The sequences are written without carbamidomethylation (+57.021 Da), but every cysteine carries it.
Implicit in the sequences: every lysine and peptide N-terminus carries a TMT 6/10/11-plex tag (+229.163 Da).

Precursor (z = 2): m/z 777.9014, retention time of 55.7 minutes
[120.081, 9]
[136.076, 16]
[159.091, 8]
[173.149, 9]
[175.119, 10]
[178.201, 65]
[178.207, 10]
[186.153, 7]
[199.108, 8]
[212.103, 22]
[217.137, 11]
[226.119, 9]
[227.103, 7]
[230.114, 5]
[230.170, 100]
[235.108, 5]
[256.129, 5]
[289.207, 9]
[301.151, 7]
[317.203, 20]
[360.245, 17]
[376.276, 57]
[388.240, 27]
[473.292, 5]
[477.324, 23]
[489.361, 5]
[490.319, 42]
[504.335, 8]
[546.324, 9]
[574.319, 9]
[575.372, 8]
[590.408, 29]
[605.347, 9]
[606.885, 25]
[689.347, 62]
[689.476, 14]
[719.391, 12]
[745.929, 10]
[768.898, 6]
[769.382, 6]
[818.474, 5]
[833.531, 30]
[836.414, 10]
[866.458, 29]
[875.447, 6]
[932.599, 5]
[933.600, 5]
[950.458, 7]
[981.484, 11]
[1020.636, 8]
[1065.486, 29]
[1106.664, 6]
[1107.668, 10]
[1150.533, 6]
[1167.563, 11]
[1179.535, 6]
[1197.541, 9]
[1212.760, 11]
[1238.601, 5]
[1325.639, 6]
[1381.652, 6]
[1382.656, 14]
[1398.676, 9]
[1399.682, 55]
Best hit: SAWDFNDNK
Conf.: secure, 99%
Other possibilities: none found
Mods: only the fixed ones | Molecular formula: C64[13C]8H105N15[15N]2O21 | Calculated monoisotopic mass: 1553.7880 Da | Precursor error: +0.2 ppm | Backbone bonds with an ion: 8 of 8 | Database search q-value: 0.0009 | Specificity: one end was not made by the enzyme
Peak assignments: {"F immonium": 120.08, "W immonium": 159.09, "tag ion": 230.17, "a1": 289.21, "b1": 317.20, "a2": 360.25, "y1": 376.28, "b2": 388.24, "y2-NH3": 473.29, "y2": 490.32, "a3": 546.32, "b3": 574.32, "y3": 605.35, "b4": 689.35, "y4": 719.39, "precursor-H2O²⁺": 768.90, "precursor-NH3²⁺": 769.38, "b5": 836.41, "y5": 866.46, "b6": 950.46, "y6": 981.48, "b7": 1065.49, "y7-NH3": 1150.53, "y7": 1167.56, "b8": 1179.54, "y8": 1238.60}

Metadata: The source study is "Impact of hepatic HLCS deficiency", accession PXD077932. Origin (species): Mus musculus. Experimental condition: run type: fraction series; material: liver; genotype: Hlcs floxed; time: 24 h fasted; tmt mix: eGFP-injected control and iCre-injected Hlcs liver knockout; fraction: 3. Protease for the digest: trypsin. Fragmentation: HCD; instrument: Orbitrap Fusion Lumos.